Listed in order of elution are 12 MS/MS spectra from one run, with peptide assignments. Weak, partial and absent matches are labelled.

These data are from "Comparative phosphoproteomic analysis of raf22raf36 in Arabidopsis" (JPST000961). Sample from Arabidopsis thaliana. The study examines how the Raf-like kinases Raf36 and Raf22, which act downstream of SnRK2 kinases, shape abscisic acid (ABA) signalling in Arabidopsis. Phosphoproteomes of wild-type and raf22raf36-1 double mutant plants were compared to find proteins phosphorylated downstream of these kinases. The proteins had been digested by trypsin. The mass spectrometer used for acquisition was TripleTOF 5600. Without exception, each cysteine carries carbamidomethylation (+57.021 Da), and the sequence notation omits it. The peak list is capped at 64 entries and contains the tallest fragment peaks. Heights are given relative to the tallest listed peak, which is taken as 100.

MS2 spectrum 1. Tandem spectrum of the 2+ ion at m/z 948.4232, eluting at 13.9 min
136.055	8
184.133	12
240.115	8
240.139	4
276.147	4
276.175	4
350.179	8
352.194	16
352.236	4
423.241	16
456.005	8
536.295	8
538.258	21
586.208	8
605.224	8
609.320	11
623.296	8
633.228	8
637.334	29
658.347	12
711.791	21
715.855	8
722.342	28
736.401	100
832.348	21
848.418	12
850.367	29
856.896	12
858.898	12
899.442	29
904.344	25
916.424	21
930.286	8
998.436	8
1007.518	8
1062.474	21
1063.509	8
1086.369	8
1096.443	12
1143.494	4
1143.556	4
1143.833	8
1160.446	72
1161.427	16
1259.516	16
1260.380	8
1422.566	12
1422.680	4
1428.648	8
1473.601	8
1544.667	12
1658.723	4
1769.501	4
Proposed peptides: {"THLADVVPSSS(ph)PTTM(ox)EK": "probable, 85%", "something else": "unlikely, 15%"}
Cleavages seen: 7 of 16
Observed mass: 1894.832 Da
Residues the ladder does not order: T1-L3, P8-S10, P12-K17
Peak annotations:
136.055	8	unknown
184.133	12	unknown
240.115	8	unknown
240.139	4	unknown
276.147	4	unknown
276.175	4	unknown
350.179	8	unknown
352.194	16	b3
352.236	4	unknown
423.241	16	b4
456.005	8	unknown
536.295	8	unknown
538.258	21	b5
586.208	8	unknown
605.224	8	unknown
609.320	11	unknown
623.296	8	unknown
633.228	8	unknown
637.334	29	b6
658.347	12	y6-CH4SO
711.791	21	unknown
715.855	8	unknown
722.342	28	y6
736.401	100	b7
832.348	21	unknown
848.418	12	unknown
850.367	29	unknown
856.896	12	unknown
858.898	12	unknown
899.442	29	precursor-H3PO4++
904.344	25	unknown
916.424	21	precursor-CH4SO++
930.286	8	unknown
998.436	8	unknown
1007.518	8	b10
1062.474	21	y10-H3PO4
1063.509	8	unknown
1086.369	8	unknown
1096.443	12	unknown
1143.494	4	unknown
1143.556	4	unknown
1143.833	8	unknown
1160.446	72	y10
1161.427	16	unknown
1259.516	16	y11
1260.380	8	unknown
1422.566	12	unknown
1422.680	4	unknown
1428.648	8	unknown
1473.601	8	y13
1544.667	12	y14
1658.723	4	unknown
1769.501	4	unknown

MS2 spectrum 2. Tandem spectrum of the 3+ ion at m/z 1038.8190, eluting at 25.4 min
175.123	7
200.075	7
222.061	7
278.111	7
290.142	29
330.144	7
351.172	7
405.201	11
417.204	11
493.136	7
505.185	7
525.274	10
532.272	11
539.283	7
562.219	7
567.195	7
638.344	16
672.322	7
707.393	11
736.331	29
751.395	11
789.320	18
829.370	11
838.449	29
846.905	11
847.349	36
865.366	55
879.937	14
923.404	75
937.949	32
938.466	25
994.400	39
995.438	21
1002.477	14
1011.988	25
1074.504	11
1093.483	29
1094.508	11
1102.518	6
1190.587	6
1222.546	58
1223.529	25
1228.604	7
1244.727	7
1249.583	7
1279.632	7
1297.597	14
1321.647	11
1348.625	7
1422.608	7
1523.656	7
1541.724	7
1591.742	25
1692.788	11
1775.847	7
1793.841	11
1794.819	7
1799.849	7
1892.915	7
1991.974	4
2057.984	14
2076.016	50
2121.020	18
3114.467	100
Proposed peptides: {"VGPDGVLSIESSSSFETTVEVEEGM(ox)EIDR": "probable, 90%"}
Cleavages seen: 13 of 28
Observed mass: 3113.435 Da
Residues the ladder does not order: V1-V6, S8-S13, S14-E16, G24-M25, E26-I27, D28-R29
Peak annotations:
175.123	7	unknown
200.075	7	unknown
222.061	7	unknown
278.111	7	unknown
290.142	29	y2
330.144	7	unknown
351.172	7	b4-H2O
405.201	11	unknown
417.204	11	unknown
493.136	7	unknown
505.185	7	unknown
525.274	10	b6
532.272	11	y4
539.283	7	unknown
562.219	7	unknown
567.195	7	unknown
638.344	16	b7
672.322	7	unknown
707.393	11	unknown
736.331	29	y6
751.395	11	unknown
789.320	18	unknown
829.370	11	unknown
838.449	29	unknown
846.905	11	unknown
847.349	36	y7-H2O
865.366	55	y7
879.937	14	unknown
923.404	75	unknown
937.949	32	unknown
938.466	25	unknown
994.400	39	y8
995.438	21	unknown
1002.477	14	unknown
1011.988	25	unknown
1074.504	11	unknown
1093.483	29	y9
1094.508	11	unknown
1102.518	6	unknown
1190.587	6	unknown
1222.546	58	y10
1223.529	25	unknown
1228.604	7	b13
1244.727	7	unknown
1249.583	7	unknown
1279.632	7	unknown
1297.597	14	unknown
1321.647	11	unknown
1348.625	7	unknown
1422.608	7	y26-NH3++
1523.656	7	unknown
1541.724	7	unknown
1591.742	25	b16
1692.788	11	b17
1775.847	7	b18-H2O
1793.841	11	b18
1794.819	7	unknown
1799.849	7	unknown
1892.915	7	b19
1991.974	4	unknown
2057.984	14	unknown
2076.016	50	unknown
2121.020	18	b21
3114.467	100	unknown

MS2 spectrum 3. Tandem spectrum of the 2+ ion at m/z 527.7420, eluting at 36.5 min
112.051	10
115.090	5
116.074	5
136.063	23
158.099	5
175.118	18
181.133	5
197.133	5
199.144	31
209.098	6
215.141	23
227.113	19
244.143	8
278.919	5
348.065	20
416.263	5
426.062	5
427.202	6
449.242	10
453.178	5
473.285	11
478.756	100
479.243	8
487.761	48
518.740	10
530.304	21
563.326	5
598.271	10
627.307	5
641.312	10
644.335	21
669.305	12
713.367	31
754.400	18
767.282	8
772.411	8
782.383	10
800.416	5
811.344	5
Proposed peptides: {"SRS(ph)NGGGAIR": "confident, 99%"}
Cleavages seen: 7 of 9
Observed mass: 1053.469 Da
Residues the ladder does not order: S1-R2, G7-A8
Peak annotations:
112.051	10	unknown
115.090	5	unknown
116.074	5	unknown
136.063	23	unknown
158.099	5	unknown
175.118	18	y1
181.133	5	unknown
197.133	5	unknown
199.144	31	unknown
209.098	6	unknown
215.141	23	unknown
227.113	19	b2-NH3
244.143	8	b2
278.919	5	unknown
348.065	20	unknown
416.263	5	y4
426.062	5	unknown
427.202	6	b4-H3PO4
449.242	10	unknown
453.178	5	unknown
473.285	11	y5
478.756	100	precursor-H3PO4++
479.243	8	unknown
487.761	48	unknown
518.740	10	precursor-H2O++
530.304	21	y6
563.326	5	unknown
598.271	10	b7-H3PO4
627.307	5	unknown
641.312	10	unknown
644.335	21	y7
669.305	12	b8-H3PO4
713.367	31	y8-H3PO4
754.400	18	unknown
767.282	8	b8
772.411	8	unknown
782.383	10	b9-H3PO4
800.416	5	unknown
811.344	5	y8

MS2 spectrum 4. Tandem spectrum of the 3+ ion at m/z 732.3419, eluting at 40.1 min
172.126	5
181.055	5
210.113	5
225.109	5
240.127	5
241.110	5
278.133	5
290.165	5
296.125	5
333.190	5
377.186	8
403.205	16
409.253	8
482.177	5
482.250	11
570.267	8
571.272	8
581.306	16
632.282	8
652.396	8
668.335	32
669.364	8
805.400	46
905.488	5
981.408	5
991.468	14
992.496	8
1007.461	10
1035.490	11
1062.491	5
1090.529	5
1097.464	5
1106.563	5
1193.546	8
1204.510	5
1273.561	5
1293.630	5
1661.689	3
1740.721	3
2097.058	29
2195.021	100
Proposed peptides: {"VLSHAVSES(ph)DVSVHSTFASR": "unlikely, 30%", "VLSHAVS(ph)ESDVSVHSTFASR": "unlikely, 25%", "VLS(ph)HAVSESDVSVHSTFASR": "unlikely, 20%", "VLSHAVSESDVS(ph)VHSTFASR": "unlikely, 10%"}
The site of the modification is ambiguous.
Observed mass: 2194.004 Da
Peak annotations (top candidate):
172.126	5	unknown
181.055	5	unknown
210.113	5	unknown
225.109	5	unknown
240.127	5	unknown
241.110	5	unknown
278.133	5	unknown
290.165	5	unknown
296.125	5	unknown
333.190	5	y3
377.186	8	unknown
403.205	16	y7++
409.253	8	unknown
482.177	5	unknown
482.250	11	unknown
570.267	8	unknown
571.272	8	unknown
581.306	16	y5
632.282	8	unknown
652.396	8	unknown
668.335	32	y6
669.364	8	unknown
805.400	46	y7
905.488	5	unknown
981.408	5	unknown
991.468	14	unknown
992.496	8	unknown
1007.461	10	b10-H3PO4
1035.490	11	unknown
1062.491	5	unknown
1090.529	5	unknown
1097.464	5	unknown
1106.563	5	b11-H3PO4
1193.546	8	unknown
1204.510	5	b11
1273.561	5	b12-H2O
1293.630	5	unknown
1661.689	3	unknown
1740.721	3	unknown
2097.058	29	unknown
2195.021	100	precursor

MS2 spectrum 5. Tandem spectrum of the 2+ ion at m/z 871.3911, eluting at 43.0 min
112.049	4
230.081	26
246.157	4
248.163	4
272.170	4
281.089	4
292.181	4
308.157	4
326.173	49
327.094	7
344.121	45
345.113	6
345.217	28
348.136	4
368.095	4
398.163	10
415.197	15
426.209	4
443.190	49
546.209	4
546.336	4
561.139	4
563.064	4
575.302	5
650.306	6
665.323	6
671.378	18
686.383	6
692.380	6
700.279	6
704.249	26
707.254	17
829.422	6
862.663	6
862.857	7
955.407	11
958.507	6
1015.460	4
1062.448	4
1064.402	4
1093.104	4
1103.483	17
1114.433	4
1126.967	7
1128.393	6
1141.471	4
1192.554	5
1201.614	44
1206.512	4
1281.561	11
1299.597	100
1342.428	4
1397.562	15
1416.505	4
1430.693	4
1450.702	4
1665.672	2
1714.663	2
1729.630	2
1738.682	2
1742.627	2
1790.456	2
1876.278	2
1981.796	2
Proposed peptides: {"DNNVPVS(ph)YSGNGIPTK": "possible, 50%", "DNNVPVSYS(ph)GNGIPTK": "possible, 45%"}
The site of the modification is ambiguous.
Observed mass: 1740.768 Da
Peak annotations (top candidate):
112.049	4	unknown
230.081	26	b2
246.157	4	unknown
248.163	4	y2
272.170	4	unknown
281.089	4	unknown
292.181	4	unknown
308.157	4	unknown
326.173	49	unknown
327.094	7	b3-NH3
344.121	45	b3
345.113	6	unknown
345.217	28	y3
348.136	4	unknown
368.095	4	unknown
398.163	10	unknown
415.197	15	a4
426.209	4	unknown
443.190	49	b4
546.209	4	unknown
546.336	4	unknown
561.139	4	unknown
563.064	4	unknown
575.302	5	unknown
650.306	6	y12++
665.323	6	unknown
671.378	18	unknown
686.383	6	y7
692.380	6	unknown
700.279	6	unknown
704.249	26	unknown
707.254	17	unknown
829.422	6	unknown
862.663	6	unknown
862.857	7	unknown
955.407	11	unknown
958.507	6	unknown
1015.460	4	b10-H3PO4
1062.448	4	unknown
1064.402	4	unknown
1093.104	4	unknown
1103.483	17	y10
1114.433	4	unknown
1126.967	7	unknown
1128.393	6	unknown
1141.471	4	unknown
1192.554	5	unknown
1201.614	44	y12-H3PO4
1206.512	4	unknown
1281.561	11	unknown
1299.597	100	y12
1342.428	4	unknown
1397.562	15	b13
1416.505	4	unknown
1430.693	4	unknown
1450.702	4	unknown
1665.672	2	unknown
1714.663	2	unknown
1729.630	2	unknown
1738.682	2	unknown
1742.627	2	unknown
1790.456	2	unknown
1876.278	2	unknown
1981.796	2	unknown

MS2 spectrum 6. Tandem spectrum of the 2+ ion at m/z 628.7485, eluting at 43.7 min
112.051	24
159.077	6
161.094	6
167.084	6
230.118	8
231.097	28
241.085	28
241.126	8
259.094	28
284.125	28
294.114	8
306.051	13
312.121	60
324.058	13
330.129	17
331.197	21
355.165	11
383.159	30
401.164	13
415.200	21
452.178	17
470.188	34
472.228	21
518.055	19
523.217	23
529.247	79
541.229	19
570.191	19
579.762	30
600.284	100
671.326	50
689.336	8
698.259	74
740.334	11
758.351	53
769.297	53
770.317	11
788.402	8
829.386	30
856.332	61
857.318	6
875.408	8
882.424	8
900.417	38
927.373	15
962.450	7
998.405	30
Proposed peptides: {"EEAASAAGGGGGS(ph)R": "confident, 99%"}
Cleavages seen: 5 of 13
Observed mass: 1255.482 Da
Residues the ladder does not order: A7-R14
Peak annotations:
112.051	24	unknown
159.077	6	int(AS)
161.094	6	unknown
167.084	6	unknown
230.118	8	unknown
231.097	28	a2
241.085	28	b2-H2O
241.126	8	unknown
259.094	28	b2
284.125	28	unknown
294.114	8	unknown
306.051	13	unknown
312.121	60	b3-H2O
324.058	13	unknown
330.129	17	b3
331.197	21	unknown
355.165	11	unknown
383.159	30	b4-H2O
401.164	13	b4
415.200	21	y5-H3PO4
452.178	17	unknown
470.188	34	b5-H2O
472.228	21	y6-H3PO4
518.055	19	unknown
523.217	23	unknown
529.247	79	y7-H3PO4
541.229	19	b6-H2O
570.191	19	unknown
579.762	30	precursor-H3PO4++
600.284	100	y8-H3PO4
671.326	50	y9-H3PO4
689.336	8	unknown
698.259	74	y8
740.334	11	unknown
758.351	53	y10-H3PO4
769.297	53	y9
770.317	11	unknown
788.402	8	unknown
829.386	30	y11-H3PO4
856.332	61	y10
857.318	6	unknown
875.408	8	unknown
882.424	8	unknown
900.417	38	y12-H3PO4
927.373	15	y11
962.450	7	unknown
998.405	30	y12

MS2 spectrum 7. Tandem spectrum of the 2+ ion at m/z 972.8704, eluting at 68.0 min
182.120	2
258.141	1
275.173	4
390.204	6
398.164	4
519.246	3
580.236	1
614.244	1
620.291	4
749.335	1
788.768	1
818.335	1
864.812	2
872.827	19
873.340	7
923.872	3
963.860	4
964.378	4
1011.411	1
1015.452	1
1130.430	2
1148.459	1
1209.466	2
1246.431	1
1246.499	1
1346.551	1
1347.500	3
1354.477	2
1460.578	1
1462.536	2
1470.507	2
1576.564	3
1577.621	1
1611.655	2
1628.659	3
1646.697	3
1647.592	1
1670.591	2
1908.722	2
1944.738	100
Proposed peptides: {"EAPANDTDNTS(ph)ETEDQK": "possible, 40%", "EAPANDTDNT(ph)SETEDQK": "possible, 40%", "EAPANDT(ph)DNTSETEDQK": "unlikely, 15%"}
The site of the modification is ambiguous.
Observed mass: 1943.726 Da
Peak annotations (top candidate):
182.120	2	unknown
258.141	1	y2-NH3
275.173	4	y2
390.204	6	y3
398.164	4	unknown
519.246	3	y4
580.236	1	b6-H2O
614.244	1	int(PANDTD)
620.291	4	y5
749.335	1	y6
788.768	1	unknown
818.335	1	unknown
864.812	2	unknown
872.827	19	y15++
873.340	7	unknown
923.872	3	precursor-H3PO4++
963.860	4	precursor-H2O++
964.378	4	precursor-NH3++
1011.411	1	b10-H2O
1015.452	1	unknown
1130.430	2	unknown
1148.459	1	y10-H3PO4
1209.466	2	unknown
1246.431	1	y10
1246.499	1	unknown
1346.551	1	unknown
1347.500	3	y11
1354.477	2	unknown
1460.578	1	unknown
1462.536	2	y12
1470.507	2	unknown
1576.564	3	y13
1577.621	1	unknown
1611.655	2	unknown
1628.659	3	unknown
1646.697	3	y15-H3PO4
1647.592	1	y14
1670.591	2	b15
1908.722	2	unknown
1944.738	100	precursor

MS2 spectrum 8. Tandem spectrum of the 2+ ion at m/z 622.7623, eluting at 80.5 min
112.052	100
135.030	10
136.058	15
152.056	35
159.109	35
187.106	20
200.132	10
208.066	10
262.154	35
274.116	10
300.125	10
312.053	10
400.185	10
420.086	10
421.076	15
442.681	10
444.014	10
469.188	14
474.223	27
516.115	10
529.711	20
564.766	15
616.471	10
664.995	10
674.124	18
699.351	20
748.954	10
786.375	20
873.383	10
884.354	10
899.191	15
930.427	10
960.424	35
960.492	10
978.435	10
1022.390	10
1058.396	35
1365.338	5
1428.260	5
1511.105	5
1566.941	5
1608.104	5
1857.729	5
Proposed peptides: {"SVSSSGVS(ph)PDSR": "probable, 85%", "something else": "unlikely, 15%"}
Cleavages seen: 4 of 11
Observed mass: 1243.510 Da
Residues the ladder does not order: S1-V2, S5-S8, P9-D10, S11-R12
Peak annotations:
112.052	100	unknown
135.030	10	unknown
136.058	15	unknown
152.056	35	unknown
159.109	35	unknown
187.106	20	b2
200.132	10	unknown
208.066	10	unknown
262.154	35	y2
274.116	10	unknown
300.125	10	unknown
312.053	10	unknown
400.185	10	unknown
420.086	10	unknown
421.076	15	unknown
442.681	10	y8++
444.014	10	unknown
469.188	14	unknown
474.223	27	y4
516.115	10	unknown
529.711	20	y10++
564.766	15	unknown
616.471	10	unknown
664.995	10	unknown
674.124	18	unknown
699.351	20	y7-H3PO4
748.954	10	unknown
786.375	20	y8-H3PO4
873.383	10	unknown
884.354	10	y8
899.191	15	unknown
930.427	10	unknown
960.424	35	y10-H3PO4
960.492	10	unknown
978.435	10	unknown
1022.390	10	unknown
1058.396	35	y10
1365.338	5	unknown
1428.260	5	unknown
1511.105	5	unknown
1566.941	5	unknown
1608.104	5	unknown
1857.729	5	unknown

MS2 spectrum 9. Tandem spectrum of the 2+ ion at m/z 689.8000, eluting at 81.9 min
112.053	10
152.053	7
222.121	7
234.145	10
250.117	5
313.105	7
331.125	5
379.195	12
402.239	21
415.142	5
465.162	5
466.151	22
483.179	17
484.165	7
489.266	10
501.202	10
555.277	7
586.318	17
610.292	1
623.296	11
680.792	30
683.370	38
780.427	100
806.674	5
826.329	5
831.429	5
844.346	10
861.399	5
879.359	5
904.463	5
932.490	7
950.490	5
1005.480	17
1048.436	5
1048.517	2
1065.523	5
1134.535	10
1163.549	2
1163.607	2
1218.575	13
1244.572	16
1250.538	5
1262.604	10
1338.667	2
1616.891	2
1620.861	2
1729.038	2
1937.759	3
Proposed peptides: {"QSDTS(ph)PPPSPASK": "probable, 90%", "QSDT(ph)SPPPSPASK": "unlikely, 10%"}
The site of the modification is ambiguous.
Cleavages seen: 8 of 12
Observed mass: 1377.585 Da
Residues the ladder does not order: S2-D3, T4-S5, P10-A11, S12-K13
Peak annotations (top candidate):
112.053	10	unknown
152.053	7	unknown
222.121	7	unknown
234.145	10	y2
250.117	5	unknown
313.105	7	unknown
331.125	5	b3
379.195	12	unknown
402.239	21	y4
415.142	5	b4-NH3
465.162	5	unknown
466.151	22	unknown
483.179	17	unknown
484.165	7	unknown
489.266	10	y5
501.202	10	b5-H3PO4
555.277	7	unknown
586.318	17	y6
610.292	1	unknown
623.296	11	unknown
680.792	30	precursor-H2O++
683.370	38	y7
780.427	100	y8
806.674	5	unknown
826.329	5	unknown
831.429	5	unknown
844.346	10	unknown
861.399	5	unknown
879.359	5	unknown
904.463	5	unknown
932.490	7	unknown
950.490	5	y10-H3PO4
1005.480	17	unknown
1048.436	5	unknown
1048.517	2	unknown
1065.523	5	y11-H3PO4
1134.535	10	unknown
1163.549	2	unknown
1163.607	2	unknown
1218.575	13	unknown
1244.572	16	unknown
1250.538	5	y12
1262.604	10	unknown
1338.667	2	unknown
1616.891	2	unknown
1620.861	2	unknown
1729.038	2	unknown
1937.759	3	unknown

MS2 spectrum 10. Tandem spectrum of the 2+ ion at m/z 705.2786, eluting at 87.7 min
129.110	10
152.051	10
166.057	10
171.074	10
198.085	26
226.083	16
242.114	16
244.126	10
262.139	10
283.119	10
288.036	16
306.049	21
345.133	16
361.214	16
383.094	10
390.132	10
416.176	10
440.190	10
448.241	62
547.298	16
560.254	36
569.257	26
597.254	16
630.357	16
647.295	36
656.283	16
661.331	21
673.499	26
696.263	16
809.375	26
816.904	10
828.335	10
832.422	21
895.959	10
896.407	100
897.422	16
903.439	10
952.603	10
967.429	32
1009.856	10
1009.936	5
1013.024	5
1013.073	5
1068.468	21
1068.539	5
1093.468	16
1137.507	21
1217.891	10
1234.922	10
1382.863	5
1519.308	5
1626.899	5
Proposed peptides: {"SSS(ph)TASDM(ox)VSVDK": "likely, 65%", "SSST(ph)ASDM(ox)VSVDK": "unlikely, 30%"}
The site of the modification is ambiguous.
Observed mass: 1408.543 Da
Peak annotations (top candidate):
129.110	10	unknown
152.051	10	unknown
166.057	10	unknown
171.074	10	unknown
198.085	26	unknown
226.083	16	unknown
242.114	16	unknown
244.126	10	y2-H2O
262.139	10	y2
283.119	10	unknown
288.036	16	unknown
306.049	21	unknown
345.133	16	unknown
361.214	16	y3
383.094	10	unknown
390.132	10	unknown
416.176	10	b5-H3PO4
440.190	10	y8-NH3++
448.241	62	y4
547.298	16	y5
560.254	36	unknown
569.257	26	y11-H3PO4++
597.254	16	unknown
630.357	16	unknown
647.295	36	unknown
656.283	16	precursor-H3PO4++
661.331	21	unknown
673.499	26	unknown
696.263	16	precursor-H2O++
809.375	26	y7
816.904	10	unknown
828.335	10	unknown
832.422	21	unknown
895.959	10	unknown
896.407	100	y8
897.422	16	unknown
903.439	10	y9-CH4SO
952.603	10	unknown
967.429	32	y9
1009.856	10	unknown
1009.936	5	unknown
1013.024	5	unknown
1013.073	5	unknown
1068.468	21	y10
1068.539	5	unknown
1093.468	16	unknown
1137.507	21	y11-H3PO4
1217.891	10	unknown
1234.922	10	unknown
1382.863	5	unknown
1519.308	5	unknown
1626.899	5	unknown

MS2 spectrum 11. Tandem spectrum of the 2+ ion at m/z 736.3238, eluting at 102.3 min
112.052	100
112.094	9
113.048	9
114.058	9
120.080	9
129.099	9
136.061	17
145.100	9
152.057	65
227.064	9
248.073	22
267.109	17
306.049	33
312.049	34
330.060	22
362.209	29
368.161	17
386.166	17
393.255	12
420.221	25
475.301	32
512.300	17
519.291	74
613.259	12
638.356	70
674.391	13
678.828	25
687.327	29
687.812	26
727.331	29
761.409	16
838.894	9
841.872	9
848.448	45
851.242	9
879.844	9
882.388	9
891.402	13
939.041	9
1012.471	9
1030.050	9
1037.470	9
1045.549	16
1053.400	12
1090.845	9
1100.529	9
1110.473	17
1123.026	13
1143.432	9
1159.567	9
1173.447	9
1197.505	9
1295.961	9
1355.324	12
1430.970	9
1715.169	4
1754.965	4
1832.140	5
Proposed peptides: {"(ac)-ATNGS(ph)ASSAQLSQK": "probable, 85%", "something else": "unlikely, 15%"}
Cleavages seen: 5 of 13
Observed mass: 1470.633 Da
Residues the ladder does not order: A1-G4, S5-A6, A9-L11, S12-K14
Peak annotations:
112.052	100	unknown
112.094	9	unknown
113.048	9	unknown
114.058	9	unknown
120.080	9	unknown
129.099	9	unknown
136.061	17	unknown
145.100	9	unknown
152.057	65	unknown
227.064	9	unknown
248.073	22	unknown
267.109	17	unknown
306.049	33	unknown
312.049	34	unknown
330.060	22	unknown
362.209	29	y3
368.161	17	b4-H2O
386.166	17	b4
393.255	12	unknown
420.221	25	unknown
475.301	32	unknown
512.300	17	unknown
519.291	74	unknown
613.259	12	b7-H3PO4
638.356	70	unknown
674.391	13	y6
678.828	25	unknown
687.327	29	precursor-H3PO4++
687.812	26	unknown
727.331	29	precursor-H2O++
761.409	16	y7
838.894	9	unknown
841.872	9	unknown
848.448	45	y8
851.242	9	unknown
879.844	9	unknown
882.388	9	unknown
891.402	13	unknown
939.041	9	unknown
1012.471	9	b11-H3PO4
1030.050	9	unknown
1037.470	9	unknown
1045.549	16	unknown
1053.400	12	unknown
1090.845	9	unknown
1100.529	9	unknown
1110.473	17	unknown
1123.026	13	unknown
1143.432	9	unknown
1159.567	9	y12-H3PO4
1173.447	9	unknown
1197.505	9	unknown
1295.961	9	unknown
1355.324	12	unknown
1430.970	9	unknown
1715.169	4	unknown
1754.965	4	unknown
1832.140	5	unknown

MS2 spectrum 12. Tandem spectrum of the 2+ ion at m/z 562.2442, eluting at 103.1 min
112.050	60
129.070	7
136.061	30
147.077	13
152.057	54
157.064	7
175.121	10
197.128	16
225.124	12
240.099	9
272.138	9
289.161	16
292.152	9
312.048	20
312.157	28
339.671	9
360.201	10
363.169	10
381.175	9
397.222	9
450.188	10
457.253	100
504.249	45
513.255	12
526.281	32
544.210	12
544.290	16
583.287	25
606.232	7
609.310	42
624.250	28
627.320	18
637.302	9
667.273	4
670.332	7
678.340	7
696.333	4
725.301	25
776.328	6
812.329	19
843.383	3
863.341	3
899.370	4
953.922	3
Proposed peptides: {"(pyro)-QISSTS(ph)PANR": "probable, 95%"}
Cleavages seen: 8 of 9
Observed mass: 1122.474 Da
Residues the ladder does not order: Q1-I2
Peak annotations:
112.050	60	unknown
129.070	7	unknown
136.061	30	unknown
147.077	13	unknown
152.057	54	unknown
157.064	7	unknown
175.121	10	y1
197.128	16	a2
225.124	12	b2
240.099	9	unknown
272.138	9	y2-NH3
289.161	16	y2
292.152	9	unknown
312.048	20	unknown
312.157	28	b3
339.671	9	unknown
360.201	10	y3
363.169	10	unknown
381.175	9	b4-H2O
397.222	9	unknown
450.188	10	y8++
457.253	100	y4
504.249	45	unknown
513.255	12	precursor-H3PO4++
526.281	32	y5-H3PO4
544.210	12	unknown
544.290	16	unknown
583.287	25	unknown
606.232	7	unknown
609.310	42	unknown
624.250	28	y5
627.320	18	y6-H3PO4
637.302	9	unknown
667.273	4	unknown
670.332	7	unknown
678.340	7	unknown
696.333	4	unknown
725.301	25	y6
776.328	6	unknown
812.329	19	y7
843.383	3	unknown
863.341	3	unknown
899.370	4	y8
953.922	3	unknown